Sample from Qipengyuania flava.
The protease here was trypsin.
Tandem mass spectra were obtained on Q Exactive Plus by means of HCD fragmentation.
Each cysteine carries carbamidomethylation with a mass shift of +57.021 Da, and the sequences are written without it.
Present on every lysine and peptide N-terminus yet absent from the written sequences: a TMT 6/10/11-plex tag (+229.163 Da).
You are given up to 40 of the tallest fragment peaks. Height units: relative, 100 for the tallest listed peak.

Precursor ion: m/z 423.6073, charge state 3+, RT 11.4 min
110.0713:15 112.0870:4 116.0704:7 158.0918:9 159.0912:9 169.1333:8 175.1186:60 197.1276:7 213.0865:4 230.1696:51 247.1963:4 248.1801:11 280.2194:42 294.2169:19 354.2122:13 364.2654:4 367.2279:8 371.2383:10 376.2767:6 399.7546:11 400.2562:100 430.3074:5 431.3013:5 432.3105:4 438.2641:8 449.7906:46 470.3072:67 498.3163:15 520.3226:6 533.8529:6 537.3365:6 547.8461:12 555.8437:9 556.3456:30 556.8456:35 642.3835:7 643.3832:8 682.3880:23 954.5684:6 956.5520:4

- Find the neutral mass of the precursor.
  1267.800 Da, where the mass equals 3 times (m/z − 1.00728).

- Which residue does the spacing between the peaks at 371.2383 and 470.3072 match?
  That is a gap of 99.0689, so it matches valine (V) (residue mass 99.0684).

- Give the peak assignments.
  m/z 175.1186: y(1)
m/z 371.2383: y(3)
m/z 470.3072: y(4)
m/z 682.3880: y(6)
m/z 294.2169: b(1) 2+
m/z 400.2562: b(3) 2+
m/z 449.7906: b(4) 2+
m/z 498.3163: b(5) 2+
m/z 547.8461: b(6) 2+
m/z 158.0918: y(1)-NH3
m/z 354.2122: y(3)-NH3
m/z 169.1333: VP-CO internal
m/z 197.1276: VP internal
m/z 213.0865: PD internal
m/z 112.0870: imm R-NH3
m/z 230.1696: whole tag

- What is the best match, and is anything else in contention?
  KPDVPVR
Estimated confidence: high, 99%

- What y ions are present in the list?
  y1, y3, y4 and y6.